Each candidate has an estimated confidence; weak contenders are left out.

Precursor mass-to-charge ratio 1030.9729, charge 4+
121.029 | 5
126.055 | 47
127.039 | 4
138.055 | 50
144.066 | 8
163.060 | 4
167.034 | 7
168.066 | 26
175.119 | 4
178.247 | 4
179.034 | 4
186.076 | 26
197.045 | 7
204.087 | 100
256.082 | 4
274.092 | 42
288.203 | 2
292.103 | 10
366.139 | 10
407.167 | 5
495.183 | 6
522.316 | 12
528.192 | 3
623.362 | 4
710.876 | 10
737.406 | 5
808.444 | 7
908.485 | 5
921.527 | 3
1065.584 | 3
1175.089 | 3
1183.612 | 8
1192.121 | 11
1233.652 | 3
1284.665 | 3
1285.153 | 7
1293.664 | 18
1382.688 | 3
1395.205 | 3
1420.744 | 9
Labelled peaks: 204.09 is ox HexNAc; 138.06 is ox HexNAc fragment; 168.07 is ox HexNAc-2H2O; 186.08 is ox HexNAc-H2O; 1293.66 is Y1++; 522.32 is y(4); 1192.12 is Y0++; 366.14 is ox HexHexNAc; 144.07 is ox HexNAc fragment; 808.44 is y(7); 737.41 is y(6); 623.36 is y(5); 175.12 is y(1); 1065.58 is y(10); 528.19 is ox Hex2HexNAc; 921.53 is y(8); 1395.21 is Y2++; 288.20 is y(2)
Peptide call: LGLSFNSISAVDNGSLANTPHLR plus an N-glycan near 1737 Da; its composition is open, taking the precursor as the M+1 isotope peak - 90%
Observed mass: 4119.862 Da

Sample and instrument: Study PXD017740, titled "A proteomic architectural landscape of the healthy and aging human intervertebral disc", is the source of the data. Derived from Homo sapiens. Sample conditions: material: intervertebral disc; extract: 4M guanidine hydrochloride extract, tryptic peptides; fraction: high pH reversed-phase fraction 2. The peptides come from proteins digested with trypsin. Note that the data were acquired on Orbitrap Fusion Lumos with HCD fragmentation.